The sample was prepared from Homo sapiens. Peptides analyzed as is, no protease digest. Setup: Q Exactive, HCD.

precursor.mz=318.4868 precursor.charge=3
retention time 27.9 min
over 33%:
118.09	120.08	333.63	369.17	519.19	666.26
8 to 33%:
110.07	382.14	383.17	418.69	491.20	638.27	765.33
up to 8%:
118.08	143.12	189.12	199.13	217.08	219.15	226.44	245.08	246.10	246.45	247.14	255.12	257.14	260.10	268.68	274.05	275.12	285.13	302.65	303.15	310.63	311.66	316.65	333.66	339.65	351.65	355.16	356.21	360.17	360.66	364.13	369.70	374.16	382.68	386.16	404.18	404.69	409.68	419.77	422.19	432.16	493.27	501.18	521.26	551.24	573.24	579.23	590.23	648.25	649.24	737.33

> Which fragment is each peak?
110.07 imm H, 118.09 y1+, 120.08 imm F, 189.12 y2+, 217.08 a2+, 245.08 b2+, 257.14 HF-CO internal, 260.10 b4++, 275.12 HH internal, 285.13 HF internal, 333.63 b5++, 364.13 b3-H2O+, 374.16 b6-H2O++, 382.14 b3+, 383.17 b6++, 409.68 b7-H2O++, 418.69 b7++, 422.19 HHF internal, 491.20 a4+, 501.18 b4-H2O+, 519.19 b4+, 521.26 HHFV internal, 551.24 EHHF internal, 638.27 a5+, 648.25 b5-H2O+, 666.26 b5+, 737.33 a6+, 765.33 b6+

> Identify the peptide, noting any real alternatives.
{"DEHHFVAV": 0.99}

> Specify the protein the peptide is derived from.
L-aminoadipate-semialdehyde dehydrogenase-phosphopantetheinyl transferase (AASDHPPT, Q9NRN7), residues 236 to 243.

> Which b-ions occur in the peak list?
b2, b3, b4, b5, b6 and b7.

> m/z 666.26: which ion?
m/z 666.26 = b5+; the first 5 residues (DEHHF), charge 1+.